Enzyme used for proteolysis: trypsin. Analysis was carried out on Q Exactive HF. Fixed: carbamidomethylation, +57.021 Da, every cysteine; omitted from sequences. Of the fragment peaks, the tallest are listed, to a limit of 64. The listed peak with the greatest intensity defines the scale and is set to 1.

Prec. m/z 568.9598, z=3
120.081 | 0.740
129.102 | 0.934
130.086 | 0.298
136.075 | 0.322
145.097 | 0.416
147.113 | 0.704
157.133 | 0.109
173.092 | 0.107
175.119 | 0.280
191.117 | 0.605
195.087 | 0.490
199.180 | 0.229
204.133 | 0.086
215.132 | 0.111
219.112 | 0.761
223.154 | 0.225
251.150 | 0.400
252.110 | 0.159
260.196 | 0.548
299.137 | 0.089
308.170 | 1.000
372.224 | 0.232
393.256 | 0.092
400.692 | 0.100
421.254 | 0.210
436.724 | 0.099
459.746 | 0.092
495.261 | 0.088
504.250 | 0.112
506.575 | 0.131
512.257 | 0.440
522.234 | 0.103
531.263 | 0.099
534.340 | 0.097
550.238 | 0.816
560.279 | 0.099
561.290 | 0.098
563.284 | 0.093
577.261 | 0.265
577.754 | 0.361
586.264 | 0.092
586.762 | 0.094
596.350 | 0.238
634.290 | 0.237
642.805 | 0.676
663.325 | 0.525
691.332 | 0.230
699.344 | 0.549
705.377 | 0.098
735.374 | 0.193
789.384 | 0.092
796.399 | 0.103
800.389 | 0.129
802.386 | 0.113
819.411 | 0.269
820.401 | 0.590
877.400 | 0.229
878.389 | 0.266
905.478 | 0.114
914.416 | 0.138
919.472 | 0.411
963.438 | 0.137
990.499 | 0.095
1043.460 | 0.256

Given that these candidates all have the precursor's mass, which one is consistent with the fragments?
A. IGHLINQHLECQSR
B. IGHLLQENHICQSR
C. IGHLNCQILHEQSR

B
The matched b and y ions number 9 for A, 16 for B and 6 for C.

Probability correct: 0.99
Assignments: y1 (175.119), b3 (308.170), a4 (393.256), y6++ (400.692), b4 (421.254), y12+++ (512.257), y8++ (522.234), y13+++ (531.263), b5 (534.340), y4 (550.238), precursor-NH3+++ (563.284), y9-H2O++ (577.261), y9-NH3++ (577.754), y9++ (586.264), y9++ isotope (586.762), y10-NH3++ (634.290), y10++ (642.805), y5 (663.325), y11++ (699.344), y13++ (796.399), y6 (800.389), b8 (905.478), y7 (914.416), y8 (1043.460)